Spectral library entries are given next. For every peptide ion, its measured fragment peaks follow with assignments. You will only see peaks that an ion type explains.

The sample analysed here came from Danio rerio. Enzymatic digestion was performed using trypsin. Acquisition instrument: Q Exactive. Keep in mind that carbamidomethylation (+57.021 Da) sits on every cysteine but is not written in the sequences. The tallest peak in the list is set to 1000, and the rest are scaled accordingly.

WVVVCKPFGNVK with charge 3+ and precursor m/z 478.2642
* 120.081,851 "Imm-F"
* 129.102,820 "y1-H2O+"
* 130.086,165 "y1-NH3+"
* 133.043,251 "Imm-C(cam)"
* 147.113,224 "y1+"
* 159.091,1000 "Imm-W"
* 246.181,86 "y2+"
* 258.160,733 "a2+"
* 286.155,169 "b2+"
* 331.187,76 "y6++"
* 359.172,62 "internal VVC"
* 416.192,141 "internal PFGN"
* 417.244,130 "y4+"
* 475.249,121 "y8++"
* 487.265,72 "internal VVCK"
* 515.261,123 "internal PFGNV"
* 524.784,118 "y9++"
* 564.313,115 "y5+"
* 574.317,91 "y10++"
* 661.365,970 "y6+"
* 789.459,183 "y7+"
* 949.491,220 "y8+"
* 1048.557,104 "y9+"
Reliability: 99%

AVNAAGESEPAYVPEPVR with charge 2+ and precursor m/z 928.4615
* 136.076,310 "Imm-Y"
* 143.118,208 "a2+"
* 158.092,47 "y1-NH3+"
* 159.077,66 "internal GE-CO"
* 169.097,57 "internal PA"
* 169.133,44 "internal VP-CO"
* 171.113,151 "b2+"
* 175.119,267 "y1+"
* 186.088,74 "internal NA"
* 187.071,47 "internal GE"
* 197.128,61 "internal VP"
* 217.082,51 "internal ES"
* 227.103,44 "internal EP"
* 257.124,177 "internal NAA"
* 258.108,67 "internal AGE"
* 285.155,415 "b3+"
* 328.196,53 "a4+"
* 332.159,68 "internal PAY"
* 339.166,49 "b4-NH3+"
* 354.212,50 "y3-NH3+"
* 356.193,279 "b4+"
* 371.241,249 "y3+"
* 431.228,58 "internal PAYV"
* 597.334,711 "y5+"
* 696.406,223 "y6+"
* 1027.555,1000 "y9+"
* 1156.598,173 "y10+"
* 1243.627,204 "y11+"
* 1372.672,141 "y12+"
* 1429.699,527 "y13+"
Reliability: 99%

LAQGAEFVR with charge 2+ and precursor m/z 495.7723
* 72.081,256 "Imm-V"
* 84.045,168 "Imm-E-H2O"
* 86.097,1000 "Imm-L/I"
* 101.071,385 "Imm-Q"
* 102.056,75 "Imm-E"
* 120.081,74 "Imm-F"
* 129.066,16 "internal GA"
* 157.133,288 "a2+"
* 158.092,16 "y1-NH3+"
* 175.119,222 "y1+"
* 183.076,33 "internal AE-H2O"
* 185.128,152 "b2+"
* 186.086,16 "internal QG"
* 200.101,57 "internal AQ"
* 201.087,44 "internal AE"
* 247.144,16 "internal FV"
* 257.124,14 "internal AQG"
* 257.161,16 "y2-NH3+"
* 274.186,73 "y2+"
* 404.227,16 "y3-NH3+"
* 421.254,132 "y3+"
* 532.283,17 "y4-H2O+"
* 550.298,59 "y4+"
* 621.336,58 "y5+"
* 678.354,345 "y6+"
* 788.404,29 "y7-H2O+"
* 789.394,80 "y7-NH3+"
* 806.413,124 "y7+"
* 877.450,77 "y8+"
Reliability: 99%

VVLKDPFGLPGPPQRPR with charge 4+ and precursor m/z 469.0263
* 155.081,131 "internal PG"
* 171.149,301 "a2+"
* 175.119,150 "y1+"
* 177.102,131 "internal FG-CO"
* 185.165,147 "internal VL-CO"
* 199.144,136 "b2+"
* 205.097,157 "internal FG"
* 213.159,106 "internal VL"
* 217.133,86 "internal PF-CO"
* 226.118,149 "internal PQ"
* 242.185,58 "internal LK"
* 245.129,80 "internal PF"
* 272.172,76 "y2+"
* 302.178,119 "y8+++"
* 357.212,79 "internal LKD"
* 367.208,123 "y6-NH3++"
* 375.721,204 "y6++"
* 404.232,255 "y7++"
* 417.174,86 "internal DPFG"
* 444.243,91 "y8-NH3++"
* 452.759,1000 "y8++"
* 529.297,84 "y10-NH3++"
* 537.810,194 "y10++"
* 555.353,70 "b5+"
* 636.355,128 "y5-NH3+"
* 653.387,83 "y5+"
* 659.872,244 "y12++"
* 660.373,302 "y12++ isotope"
* 717.383,70 "y13++"
* 790.434,86 "y7-NH3+"
* 856.491,122 "b8+"
* 887.478,57 "y8-NH3+"
* 904.516,62 "y8+"
Reliability: 99%